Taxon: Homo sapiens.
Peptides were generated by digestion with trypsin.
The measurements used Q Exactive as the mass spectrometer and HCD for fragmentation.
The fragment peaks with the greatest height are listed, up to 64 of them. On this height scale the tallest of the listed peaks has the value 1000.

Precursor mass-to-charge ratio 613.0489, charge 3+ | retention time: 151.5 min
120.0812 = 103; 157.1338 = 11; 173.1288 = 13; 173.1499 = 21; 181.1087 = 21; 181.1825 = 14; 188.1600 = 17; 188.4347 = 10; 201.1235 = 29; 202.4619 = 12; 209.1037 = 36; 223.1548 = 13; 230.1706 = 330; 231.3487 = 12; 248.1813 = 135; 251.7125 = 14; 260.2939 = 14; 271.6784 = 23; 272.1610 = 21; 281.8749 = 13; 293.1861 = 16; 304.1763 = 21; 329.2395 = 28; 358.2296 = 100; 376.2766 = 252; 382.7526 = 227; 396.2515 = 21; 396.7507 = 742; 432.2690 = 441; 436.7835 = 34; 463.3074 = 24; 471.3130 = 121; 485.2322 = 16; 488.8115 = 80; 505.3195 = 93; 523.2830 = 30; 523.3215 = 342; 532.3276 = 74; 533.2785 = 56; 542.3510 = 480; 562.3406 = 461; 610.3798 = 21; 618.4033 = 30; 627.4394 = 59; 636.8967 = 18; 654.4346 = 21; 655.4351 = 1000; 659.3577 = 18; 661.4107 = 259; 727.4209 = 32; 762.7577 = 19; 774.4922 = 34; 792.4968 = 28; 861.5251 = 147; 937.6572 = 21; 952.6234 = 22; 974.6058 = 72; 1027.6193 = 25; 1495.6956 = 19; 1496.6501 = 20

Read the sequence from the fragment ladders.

Precursor neutral mass is 1836.125 Da (m/z 613.0489, charge state 3+).

From a start of water plus a proton (19.018), the y ions read from the C-terminal end:
y1 376.2766: +357.2588 = K(+229.16)
y2 505.3195: +129.0429 = E
y3 562.3406: +57.0211 = G
y4 661.4107: +99.0701 = V
y5 774.4922: +113.0815 = L/I
y6 861.5251: +87.0329 = S
y7 974.6058: +113.0807 = L/I
MH+ minus the last y ion: 862.53 = a gap, not read here

Reading from the N-terminal end, the b series starts at a proton (1.007):
b1 358.2296: +357.2223 = Q with the terminal +229.16
b2 471.3130: +113.0834 = L/I
b3 542.3510: +71.0380 = A
b4 655.4351: +113.0841 = L/I
b5 792.4968: +137.0617 = H

From b 792.4968, y 974.6058 and the neutral mass: 71.04 = A

The spectrum matches (tmt)-QIALHALSLVGEK(tmt), whose calculated mass is 1836.124 Da. Note that the steps do not separate L from I.

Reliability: 0.99
Assigned peaks: y1 at 376.2766; y2 at 505.3195; y3 at 562.3406; y4 at 661.4107; y5 at 774.4922; y6 at 861.5251; y7 at 974.6058; b1 at 358.2296; b2 at 471.3130; b3 at 542.3510; b4 at 655.4351; b5 at 792.4968; b5++ at 396.7507; b6++ at 432.2690; b7++ at 488.8115; b8++ at 532.3276; a4 at 627.4394; LS-CO internal at 173.1288; HA-CO internal at 181.1087; LS internal at 201.1235; HA internal at 209.1037; ALS internal at 272.1610; intact tag at 230.1706